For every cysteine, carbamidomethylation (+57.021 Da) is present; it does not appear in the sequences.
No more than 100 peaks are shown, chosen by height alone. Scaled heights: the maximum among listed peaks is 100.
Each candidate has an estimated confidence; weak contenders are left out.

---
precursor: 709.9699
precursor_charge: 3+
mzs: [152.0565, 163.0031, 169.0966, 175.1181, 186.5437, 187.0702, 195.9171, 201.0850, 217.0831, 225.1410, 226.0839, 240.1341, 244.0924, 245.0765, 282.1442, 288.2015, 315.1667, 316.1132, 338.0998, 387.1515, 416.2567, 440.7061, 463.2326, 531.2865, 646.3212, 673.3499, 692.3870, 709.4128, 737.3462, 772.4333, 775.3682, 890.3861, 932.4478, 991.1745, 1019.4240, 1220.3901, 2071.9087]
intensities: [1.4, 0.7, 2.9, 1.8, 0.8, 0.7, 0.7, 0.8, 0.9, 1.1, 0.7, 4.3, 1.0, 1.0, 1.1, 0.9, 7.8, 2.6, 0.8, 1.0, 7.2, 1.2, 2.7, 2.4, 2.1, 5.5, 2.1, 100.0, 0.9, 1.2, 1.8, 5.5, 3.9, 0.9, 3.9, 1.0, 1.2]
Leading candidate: PAAPPSSEENEEDEDDGAIR, 0.99
Modifications: none
Calculated monoisotopic mass: 2126.8876 Da
Matched intensity: 21%
Backbone bonds with an ion: 11 of 19
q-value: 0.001
Protein match: Protein CASC3 (casc-3, G5EDE4)
Order not fixed by the main ion series: P1-A2, P4-E8, E9-E11, G17-A18
Fragment matches:
169.0966 b2
175.1181 y1
217.0831 internal SE
240.1341 b3
244.0924 internal EN
245.0765 internal ED
282.1442 internal PPS
288.2015 y2
416.2567 y4
531.2865 y5
646.3212 y6
737.3462 b8
775.3682 y7
890.3861 y8
1019.4240 y9

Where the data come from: Sampled organism(s): Caenorhabditis elegans. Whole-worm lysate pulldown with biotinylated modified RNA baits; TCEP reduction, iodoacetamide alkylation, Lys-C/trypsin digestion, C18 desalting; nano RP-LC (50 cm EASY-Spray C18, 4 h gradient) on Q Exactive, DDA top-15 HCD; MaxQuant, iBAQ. The peptides come from proteins digested with trypsin. The experiment used Q Exactive as its mass spectrometer. These are deconvoluted peaks, so an ion of higher charge, the precursor included, can appear at its 1+ m/z.